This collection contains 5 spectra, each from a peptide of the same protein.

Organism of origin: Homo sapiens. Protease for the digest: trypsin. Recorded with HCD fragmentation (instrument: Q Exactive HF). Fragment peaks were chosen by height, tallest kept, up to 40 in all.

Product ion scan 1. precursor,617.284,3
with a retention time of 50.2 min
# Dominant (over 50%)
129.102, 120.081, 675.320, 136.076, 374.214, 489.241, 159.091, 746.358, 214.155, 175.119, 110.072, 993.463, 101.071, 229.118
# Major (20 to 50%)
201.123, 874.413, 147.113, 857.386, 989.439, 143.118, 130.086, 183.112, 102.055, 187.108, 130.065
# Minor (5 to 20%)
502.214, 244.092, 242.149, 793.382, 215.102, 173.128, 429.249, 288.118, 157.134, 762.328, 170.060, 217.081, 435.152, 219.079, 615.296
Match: IDVTDAM[Oxidation]VDQAWDAQR, probability 0.99
Peaks accounted for: y1 at 175.119, y3 at 374.214, y4 at 489.241, y5 at 675.320, y6 at 746.358, y7 at 874.413, y8 at 989.439, b2 at 229.118, b6 at 615.296, b7 at 762.328, y7-NH3 at 857.386, a2 at 201.123, int DV-CO at 187.108, int DV at 215.102, int TD at 217.081, int AM[Oxidation] at 219.079, int DQ at 244.092, int TDA at 288.118, int TDAM[Oxidation] at 435.152, imm Q at 101.071, imm W at 159.091

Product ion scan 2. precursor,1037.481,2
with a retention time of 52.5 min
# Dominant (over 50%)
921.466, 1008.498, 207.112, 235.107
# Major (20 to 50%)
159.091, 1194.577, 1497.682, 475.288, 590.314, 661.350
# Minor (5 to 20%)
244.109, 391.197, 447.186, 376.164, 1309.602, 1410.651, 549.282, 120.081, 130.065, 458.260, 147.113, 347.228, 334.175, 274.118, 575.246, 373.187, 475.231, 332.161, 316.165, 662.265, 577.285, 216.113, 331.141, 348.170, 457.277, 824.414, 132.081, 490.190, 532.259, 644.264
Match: SFVGWSTDWSPYADQSIK, probability 0.99
Peaks accounted for: y1 at 147.113, y3 at 347.228, y4 at 475.288, y5 at 590.314, y6 at 661.350, y7 at 824.414, y8 at 921.466, y9 at 1008.498, y10 at 1194.577, y11 at 1309.602, y12 at 1410.651, y13 at 1497.682, b2 at 235.107, b3 at 334.175, b4 at 391.197, y4-H2O at 457.277, y4-NH3 at 458.260, b3-H2O at 316.165, b4-H2O at 373.187, a2 at 207.112, int GW-CO at 216.113, int GW at 244.109, int WS at 274.118, int GWS at 331.141, int PYA at 332.161, int PYAD at 447.186, int WSTD at 490.190, int PYADQ at 575.246, imm F at 120.081, imm W at 159.091

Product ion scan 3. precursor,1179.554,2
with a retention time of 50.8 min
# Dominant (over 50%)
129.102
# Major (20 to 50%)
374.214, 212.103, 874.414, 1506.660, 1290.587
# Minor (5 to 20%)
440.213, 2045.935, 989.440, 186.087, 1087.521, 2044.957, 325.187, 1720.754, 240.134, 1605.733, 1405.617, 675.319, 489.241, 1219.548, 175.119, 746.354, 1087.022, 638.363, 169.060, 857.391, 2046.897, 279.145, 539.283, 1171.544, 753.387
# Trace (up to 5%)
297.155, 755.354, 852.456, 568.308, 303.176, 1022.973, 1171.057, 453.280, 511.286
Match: GQKPNIDVTDAMVDQAWDAQR, probability 0.99
Peaks accounted for: y1 at 175.119, y2 at 303.176, y3 at 374.214, y4 at 489.241, y5 at 675.319, y6 at 746.354, y7 at 874.414, y8 at 989.440, y10 at 1219.548, y11 at 1290.587, y12 at 1405.617, y13 at 1506.660, y14 at 1605.733, y15 at 1720.754, y18++ at 1022.973, y19++ at 1087.022, b2 at 186.087, b6 at 638.363, b7 at 753.387, b8 at 852.456, y7-NH3 at 857.391, b2-NH3 at 169.060, b3-NH3 at 297.155, int PN at 212.103, int PNI at 325.187, int PNID at 440.213, int KPNI at 453.280, int PNIDV at 539.283, y19++ M+1 at 1087.521

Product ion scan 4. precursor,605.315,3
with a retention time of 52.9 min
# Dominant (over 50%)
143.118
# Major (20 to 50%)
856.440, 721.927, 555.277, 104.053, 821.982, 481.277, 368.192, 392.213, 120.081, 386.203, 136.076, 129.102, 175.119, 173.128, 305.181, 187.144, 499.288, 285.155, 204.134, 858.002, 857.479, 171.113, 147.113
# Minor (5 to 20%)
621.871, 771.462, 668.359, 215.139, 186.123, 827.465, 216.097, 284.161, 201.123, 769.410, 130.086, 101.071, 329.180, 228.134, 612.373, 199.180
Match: [Carbamidomethyl]-LNTILNTMSTIYSTGK, probability 0.90
Peaks accounted for: y1 at 147.113, y2 at 204.134, y3 at 305.181, y4 at 392.213, y5 at 555.277, y6 at 668.359, y7 at 769.410, y8 at 856.440, b1 at 171.113, b2 at 285.155, b3 at 386.203, b4 at 499.288, b5 at 612.373, b7 at 827.465, y1-H2O at 129.102, y1-NH3 at 130.086, y2-H2O at 186.123, b3-H2O at 368.192, b4-H2O at 481.277, a1 at 143.118, int TI-CO at 187.144, int TI at 215.139, int NT at 216.097, int LN at 228.134, int NTI at 329.180, imm M at 104.053, imm Y at 136.076

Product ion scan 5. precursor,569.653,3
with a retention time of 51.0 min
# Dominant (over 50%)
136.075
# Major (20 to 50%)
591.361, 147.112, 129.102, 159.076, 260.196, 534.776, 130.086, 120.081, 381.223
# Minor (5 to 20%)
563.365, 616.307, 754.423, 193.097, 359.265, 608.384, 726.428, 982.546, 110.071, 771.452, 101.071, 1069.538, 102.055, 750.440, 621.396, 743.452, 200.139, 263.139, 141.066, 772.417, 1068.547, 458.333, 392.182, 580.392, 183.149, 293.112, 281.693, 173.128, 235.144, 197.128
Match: QLRPLYE[Carbamidomethyl]EYVVLK, probability 0.85
Peaks accounted for: y1 at 147.112, y2 at 260.196, y3 at 359.265, y4 at 458.333, y5 at 621.396, y6 at 750.440, b5 at 608.384, b6 at 771.452, y1-H2O at 129.102, y1-NH3 at 130.086, b3-NH3 at 381.223, b5-NH3 at 591.361, b6-NH3 at 754.423, b8-H2O at 1068.547, b8-NH3 at 1069.538, b8-H2O++ at 534.776, b9-H2O++ at 616.307, b12-NH3++ at 772.417, a1 at 101.071, a5 at 580.392, a6 at 743.452, int YV-CO at 235.144, int YV at 263.139, int EY at 293.112, int EYV at 392.182, imm E at 102.055, imm Y at 136.075

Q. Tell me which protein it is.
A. Angiotensin-converting enzyme 2 (ACE2, Q9BYF1).

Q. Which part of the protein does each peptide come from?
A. LNTILNTMSTIYSTGK (116-131), QLRPLYEEYVVLK (175-187), GQKPNIDVTDAMVDQAWDAQR (286-306), IDVTDAMVDQAWDAQR (291-306), SFVGWSTDWSPYADQSIK (602-619).

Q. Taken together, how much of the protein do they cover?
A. 68 of 805 residues covered (8%).